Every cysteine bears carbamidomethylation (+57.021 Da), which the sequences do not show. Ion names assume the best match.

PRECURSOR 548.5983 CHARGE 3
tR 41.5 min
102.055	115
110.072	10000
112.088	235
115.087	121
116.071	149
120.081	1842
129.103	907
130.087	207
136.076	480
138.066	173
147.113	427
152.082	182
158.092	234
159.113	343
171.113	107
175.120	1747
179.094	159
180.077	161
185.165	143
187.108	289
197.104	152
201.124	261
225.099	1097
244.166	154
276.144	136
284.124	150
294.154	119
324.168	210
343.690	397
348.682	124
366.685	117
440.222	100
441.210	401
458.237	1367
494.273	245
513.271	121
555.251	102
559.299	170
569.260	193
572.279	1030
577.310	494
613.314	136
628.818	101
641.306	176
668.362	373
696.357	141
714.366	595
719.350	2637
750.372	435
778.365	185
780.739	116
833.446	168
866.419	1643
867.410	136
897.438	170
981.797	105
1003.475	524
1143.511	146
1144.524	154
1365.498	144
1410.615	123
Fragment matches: [(175.120, "y1"), (458.237, "y4"), (572.279, "y5"), (719.350, "y6"), (866.419, "y7"), (1003.475, "y8"), (225.099, "b2"), (324.168, "b3"), (494.273, "b5"), (641.306, "b6"), (778.365, "b7"), (158.092, "y1-NH3"), (440.222, "y4-H2O"), (441.210, "y4-NH3"), (555.251, "y5-NH3"), (577.310, "b6-CH4SO"), (714.366, "b7-CH4SO"), (197.104, "a2"), (613.314, "a6"), (750.372, "a7"), (159.113, "int(SV-CO)"), (171.113, "int(IG)"), (187.108, "int(SV)"), (284.124, "int(PAD)"), (110.072, "imm. H"), (112.088, "imm. R-NH3"), (120.081, "imm. F")]
Rank 1: HSVIGM(ox)HFFNPADR
Probability: 0.99
Not ruled out: none
Precursor mass error: +3.4 ppm | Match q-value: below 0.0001 | Protein match: 3-hydroxybutyryl-CoA dehydrogenase (hbd, A0A0B7GU11) | Protein positions: 129-142 | Measured neutral mass: 1642.773 Da | Residues the ladder does not order: H1-S2, I4-G5, P11-D13

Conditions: Experimental condition: material: cell pellet. Digestion was done with trypsin. Measurements were performed with Q Exactive as the instrument.